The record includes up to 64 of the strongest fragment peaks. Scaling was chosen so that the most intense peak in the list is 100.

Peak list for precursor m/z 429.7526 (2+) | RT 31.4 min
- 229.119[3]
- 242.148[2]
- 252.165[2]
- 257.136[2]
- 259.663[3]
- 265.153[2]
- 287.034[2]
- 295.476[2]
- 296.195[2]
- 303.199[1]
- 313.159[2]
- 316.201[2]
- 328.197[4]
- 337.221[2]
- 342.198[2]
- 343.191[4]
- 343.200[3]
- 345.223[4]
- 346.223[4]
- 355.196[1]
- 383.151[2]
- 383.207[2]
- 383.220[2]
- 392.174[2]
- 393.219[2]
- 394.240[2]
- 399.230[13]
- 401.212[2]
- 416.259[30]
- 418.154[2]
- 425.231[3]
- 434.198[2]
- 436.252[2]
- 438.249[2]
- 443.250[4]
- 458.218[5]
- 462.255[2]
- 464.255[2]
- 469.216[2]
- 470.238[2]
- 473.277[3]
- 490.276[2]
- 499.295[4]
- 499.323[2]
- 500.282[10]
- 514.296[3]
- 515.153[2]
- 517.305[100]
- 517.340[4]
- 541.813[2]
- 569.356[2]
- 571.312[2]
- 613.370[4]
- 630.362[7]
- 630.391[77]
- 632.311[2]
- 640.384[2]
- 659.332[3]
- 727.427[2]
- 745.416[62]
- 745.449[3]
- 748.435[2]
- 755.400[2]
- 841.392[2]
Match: LDITAGLR (confidence 99%)
Mods: none
Molecular formula: C37H67N11O12
Mass error: -7.5 ppm
Matched intensity: 75%
Backbone bonds with an ion: 6 of 7
Precursor neutral mass: 857.491 Da
Order taken from the database: L7-R8
Fragment assignments: 345.223 y3, 416.259 y4, 517.305 y5, 630.391 y6, 745.416 y7, 229.119 b2, 342.198 b3, 443.250 b4, 514.296 b5, 571.312 b6, 328.197 y3-NH3, 399.230 y4-NH3, 499.295 y5-H2O, 500.282 y5-NH3, 613.370 y6-NH3, 425.231 b4-H2O, 242.148 int. AGL

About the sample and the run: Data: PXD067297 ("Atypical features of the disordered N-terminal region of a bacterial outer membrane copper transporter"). Biological source: Caulobacter vibrioides NA1000. The enzyme used for digestion was trypsin. Acquisition was done on timsTOF Pro.